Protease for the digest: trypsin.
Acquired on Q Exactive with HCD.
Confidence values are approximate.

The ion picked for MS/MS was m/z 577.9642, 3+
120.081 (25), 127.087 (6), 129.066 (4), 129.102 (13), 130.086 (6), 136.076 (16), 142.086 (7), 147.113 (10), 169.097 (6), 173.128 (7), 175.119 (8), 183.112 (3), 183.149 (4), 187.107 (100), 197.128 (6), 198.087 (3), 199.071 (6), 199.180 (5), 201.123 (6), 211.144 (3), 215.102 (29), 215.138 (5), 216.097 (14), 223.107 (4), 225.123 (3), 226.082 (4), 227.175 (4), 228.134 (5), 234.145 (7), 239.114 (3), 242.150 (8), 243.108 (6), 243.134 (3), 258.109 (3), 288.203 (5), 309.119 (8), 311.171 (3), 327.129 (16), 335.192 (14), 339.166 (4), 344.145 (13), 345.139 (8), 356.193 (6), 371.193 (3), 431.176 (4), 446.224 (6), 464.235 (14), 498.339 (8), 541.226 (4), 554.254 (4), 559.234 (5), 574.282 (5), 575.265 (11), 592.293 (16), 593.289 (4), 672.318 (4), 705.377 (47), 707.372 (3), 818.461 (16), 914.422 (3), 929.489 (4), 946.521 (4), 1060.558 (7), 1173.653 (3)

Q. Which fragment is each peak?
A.
129.102: y1-H2O
130.086: y1-NH3
147.113: y1
187.107: a2
198.087: int. SQ-H2O
199.180: int. IL-CO
215.102: b2
216.097: int. SQ
227.175: int. IL
228.134: int. IN
234.145: y2
242.150: int. QI
243.108: int. NQ
258.109: int. QE
327.129: int. ESQ-H2O
335.192: y3
344.145: b3
345.139: int. ESQ
356.193: int. QIN
371.193: int. LQE
431.176: b4
446.224: y4-H2O
464.235: y4
541.226: b5-H2O
559.234: b5
574.282: y5-H2O
575.265: y5-NH3
592.293: y5
672.318: b6
705.377: y6
818.461: y7
914.422: b8
929.489: y8-NH3
946.521: y8
1060.558: y9
1173.653: y10

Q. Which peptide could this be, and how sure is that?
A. DVESQINQILQETSK (99%)

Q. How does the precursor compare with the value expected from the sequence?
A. Referenced to the computed m/z of 577.9635, the error is +1.2 ppm.